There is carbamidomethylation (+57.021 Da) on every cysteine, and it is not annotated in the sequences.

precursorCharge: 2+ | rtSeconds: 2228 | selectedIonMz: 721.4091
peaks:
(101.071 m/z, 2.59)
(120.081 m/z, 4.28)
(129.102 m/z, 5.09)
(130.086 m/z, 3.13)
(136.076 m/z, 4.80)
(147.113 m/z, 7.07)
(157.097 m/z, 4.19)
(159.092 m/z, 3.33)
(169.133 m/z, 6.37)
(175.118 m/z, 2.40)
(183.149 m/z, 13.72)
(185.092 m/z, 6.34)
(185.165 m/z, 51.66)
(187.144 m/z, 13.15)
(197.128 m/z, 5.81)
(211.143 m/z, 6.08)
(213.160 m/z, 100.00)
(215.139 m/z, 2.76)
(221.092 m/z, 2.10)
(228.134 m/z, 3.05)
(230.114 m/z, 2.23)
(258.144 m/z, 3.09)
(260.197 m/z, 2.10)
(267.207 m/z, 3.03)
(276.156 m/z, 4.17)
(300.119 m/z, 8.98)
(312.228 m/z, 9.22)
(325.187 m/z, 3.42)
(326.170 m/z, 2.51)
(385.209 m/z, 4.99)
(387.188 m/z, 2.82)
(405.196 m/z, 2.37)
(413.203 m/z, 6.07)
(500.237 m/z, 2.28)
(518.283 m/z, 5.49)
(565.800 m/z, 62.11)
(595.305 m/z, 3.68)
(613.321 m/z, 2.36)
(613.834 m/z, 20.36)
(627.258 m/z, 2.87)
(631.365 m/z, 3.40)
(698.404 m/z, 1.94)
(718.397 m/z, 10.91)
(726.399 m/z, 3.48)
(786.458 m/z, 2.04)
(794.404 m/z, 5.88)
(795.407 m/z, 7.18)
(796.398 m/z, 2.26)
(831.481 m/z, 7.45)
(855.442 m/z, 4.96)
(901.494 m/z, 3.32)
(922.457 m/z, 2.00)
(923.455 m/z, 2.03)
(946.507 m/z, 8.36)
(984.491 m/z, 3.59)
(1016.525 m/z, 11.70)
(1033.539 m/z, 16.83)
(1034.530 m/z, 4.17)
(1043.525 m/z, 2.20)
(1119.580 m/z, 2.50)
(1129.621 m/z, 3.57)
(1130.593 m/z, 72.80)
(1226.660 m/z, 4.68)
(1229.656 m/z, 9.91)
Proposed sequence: LVVPSDISLLEEK (confident, 99%)
Mods: none
Error: -2.7 ppm
Bond coverage: 11 of 12
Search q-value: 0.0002
Source protein: Integral membrane protein, DUF56 family protein,putative (BN1205_101020, A0A125YV32)
Residues whose order the peaks leave open: L1-V2
Peaks accounted for:
* 213.16 = b2
* 1130.59 = y10
* 565.80 = y10++
* 185.17 = a2
* 1033.54 = y9
* 718.40 = y6
* 1229.66 = y11
* 312.23 = b3
* 300.12 = int PSD
* 946.51 = y8
* 831.48 = y7
* 147.11 = y1
* 169.13 = int VP-CO
* 185.09 = int PS
* 413.20 = int PSDI
* 197.13 = int VP
* 518.28 = y4
* 129.10 = y1-H2O
* 157.10 = int PS-CO
* 276.16 = y2
* 631.37 = y5
* 130.09 = y1-NH3
* 258.14 = y2-H2O
* 387.19 = y3-H2O
* 405.20 = y3
* 613.32 = int PSDISL
* 500.24 = int PSDIS

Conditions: The sample analysed here came from Toxoplasma gondii RH. Sample conditions: strain: RH Δku80 TATi; material: tachyzoites; treatment: biotin; dose: 150 µM; time: 24 h; medium: ED1 medium in human foreskin fibroblasts; extract: streptavidin pulldown. Protease for the digest: trypsin. Tandem mass spectra were obtained on Q Exactive.